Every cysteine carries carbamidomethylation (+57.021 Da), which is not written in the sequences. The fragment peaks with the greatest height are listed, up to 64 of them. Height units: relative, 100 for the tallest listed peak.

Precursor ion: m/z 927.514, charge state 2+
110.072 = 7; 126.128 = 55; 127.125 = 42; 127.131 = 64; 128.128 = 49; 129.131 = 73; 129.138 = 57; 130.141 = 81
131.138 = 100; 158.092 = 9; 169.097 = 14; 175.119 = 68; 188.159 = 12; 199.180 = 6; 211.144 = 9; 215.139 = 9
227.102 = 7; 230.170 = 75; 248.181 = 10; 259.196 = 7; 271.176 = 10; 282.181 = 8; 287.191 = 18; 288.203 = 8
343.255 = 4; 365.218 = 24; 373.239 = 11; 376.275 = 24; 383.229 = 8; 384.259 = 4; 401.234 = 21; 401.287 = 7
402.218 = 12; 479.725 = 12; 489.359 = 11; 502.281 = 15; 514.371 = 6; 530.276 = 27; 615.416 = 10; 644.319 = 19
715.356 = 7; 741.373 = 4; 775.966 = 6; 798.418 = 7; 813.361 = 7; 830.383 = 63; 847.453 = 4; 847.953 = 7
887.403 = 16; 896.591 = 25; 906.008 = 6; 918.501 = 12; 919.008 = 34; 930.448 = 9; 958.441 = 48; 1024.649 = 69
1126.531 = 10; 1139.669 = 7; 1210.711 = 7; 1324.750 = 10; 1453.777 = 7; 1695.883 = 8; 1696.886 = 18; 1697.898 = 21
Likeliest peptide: TKGNENAN(deam)GAPAITLLIR (good)
PTMs: deamidation on N8
Theoretical neutral mass: 1853.0007 Da
Explained intensity: 19%
Organism: Homo sapiens
Order taken from the database: T1-E5, G9-A10, P11-I13
Identified fragments:
110.072 = 7 = ?; 126.128 = 55 = ?; 127.125 = 42 = ?; 127.131 = 64 = ?; 128.128 = 49 = ?; 129.131 = 73 = ?; 129.138 = 57 = ?; 130.141 = 81 = ?
131.138 = 100 = ?; 158.092 = 9 = y1-17; 169.097 = 14 = ?; 175.119 = 68 = y1; 188.159 = 12 = ?; 199.180 = 6 = ?; 211.144 = 9 = ?; 215.139 = 9 = ?
227.102 = 7 = ?; 230.170 = 75 = ?; 248.181 = 10 = ?; 259.196 = 7 = ?; 271.176 = 10 = y2-17; 282.181 = 8 = int(PAI); 287.191 = 18 = ?; 288.203 = 8 = y2
343.255 = 4 = ?; 365.218 = 24 = ?; 373.239 = 11 = ?; 376.275 = 24 = ?; 383.229 = 8 = int(PAIT); 384.259 = 4 = y3-17; 401.234 = 21 = ?; 401.287 = 7 = y3
402.218 = 12 = ?; 479.725 = 12 = ?; 489.359 = 11 = ?; 502.281 = 15 = ?; 514.371 = 6 = y4; 530.276 = 27 = ?; 615.416 = 10 = y5; 644.319 = 19 = ?
715.356 = 7 = ?; 741.373 = 4 = ?; 775.966 = 6 = ?; 798.418 = 7 = ?; 813.361 = 7 = ?; 830.383 = 63 = ?; 847.453 = 4 = ?; 847.953 = 7 = ?
887.403 = 16 = ?; 896.591 = 25 = y8; 906.008 = 6 = ?; 918.501 = 12 = precursor-18(2+); 919.008 = 34 = ?; 930.448 = 9 = ?; 958.441 = 48 = ?; 1024.649 = 69 = y10
1126.531 = 10 = ?; 1139.669 = 7 = y11; 1210.711 = 7 = y12; 1324.750 = 10 = y13; 1453.777 = 7 = ?; 1695.883 = 8 = ?; 1696.886 = 18 = ?; 1697.898 = 21 = ?

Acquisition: Sample organism: Homo sapiens. Experimental condition: strain: U1810; material: lung cancer cell line cells; time: 32 h after transfection; method: TMT-10plex, HiRIEF, Q Exactive. Fragmentation by HCD.